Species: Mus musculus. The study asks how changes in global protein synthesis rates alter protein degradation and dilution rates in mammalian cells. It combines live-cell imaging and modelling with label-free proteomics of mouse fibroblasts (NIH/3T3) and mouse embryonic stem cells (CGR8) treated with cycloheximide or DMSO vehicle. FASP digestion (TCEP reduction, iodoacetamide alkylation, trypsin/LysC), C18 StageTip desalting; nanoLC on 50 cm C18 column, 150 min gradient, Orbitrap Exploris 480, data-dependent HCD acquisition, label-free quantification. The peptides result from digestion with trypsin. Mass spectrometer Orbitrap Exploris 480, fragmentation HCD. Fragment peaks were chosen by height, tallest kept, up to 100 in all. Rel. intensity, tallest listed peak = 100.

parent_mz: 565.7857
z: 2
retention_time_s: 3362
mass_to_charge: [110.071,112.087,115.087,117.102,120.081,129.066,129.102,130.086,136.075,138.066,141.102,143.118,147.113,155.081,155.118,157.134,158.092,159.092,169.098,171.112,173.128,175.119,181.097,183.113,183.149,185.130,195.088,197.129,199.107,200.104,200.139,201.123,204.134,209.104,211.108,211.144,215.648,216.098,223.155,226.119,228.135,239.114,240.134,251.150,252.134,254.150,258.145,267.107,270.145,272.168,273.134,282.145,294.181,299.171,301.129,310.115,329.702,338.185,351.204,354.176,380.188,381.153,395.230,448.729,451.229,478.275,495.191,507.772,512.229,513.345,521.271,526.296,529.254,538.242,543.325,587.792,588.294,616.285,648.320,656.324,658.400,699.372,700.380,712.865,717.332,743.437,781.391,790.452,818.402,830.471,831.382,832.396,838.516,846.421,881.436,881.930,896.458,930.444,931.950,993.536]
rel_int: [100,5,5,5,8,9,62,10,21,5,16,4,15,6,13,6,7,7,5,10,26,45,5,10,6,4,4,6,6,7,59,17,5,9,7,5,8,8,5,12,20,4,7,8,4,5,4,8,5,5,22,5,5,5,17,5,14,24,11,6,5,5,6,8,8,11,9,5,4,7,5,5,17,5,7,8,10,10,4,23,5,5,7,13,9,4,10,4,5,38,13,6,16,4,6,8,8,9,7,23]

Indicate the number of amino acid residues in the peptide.
It has 10 residues.

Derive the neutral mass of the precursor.
Evaluating 2 × (m/z − 1.00728) gives 1129.557 Da.

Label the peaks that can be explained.
175.119 (y1 +R); 529.254 (y4 +PPC[Carbamidomethyl]); 616.285 (y5 +S); 717.332 (y6 +T); 831.382 (y7 +N); 930.444 (y8 +V); 201.123 (b2 +SI); 699.372 (b7); 158.092 (y1-17); 512.229 (y4-17); 183.113 (b2-18); 173.128 (a2); 112.087 (imm. R-17)

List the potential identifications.
SIVNTSPPC[Carbamidomethyl]R
Est. probability: 99%

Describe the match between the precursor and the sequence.
The m/z calculates to 565.7848, so the error is +1.6 ppm.

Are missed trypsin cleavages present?
Missed sites: 0.

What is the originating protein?
RNA-binding protein 33 (Rbm33, Q9CXK9), residues 787 to 796.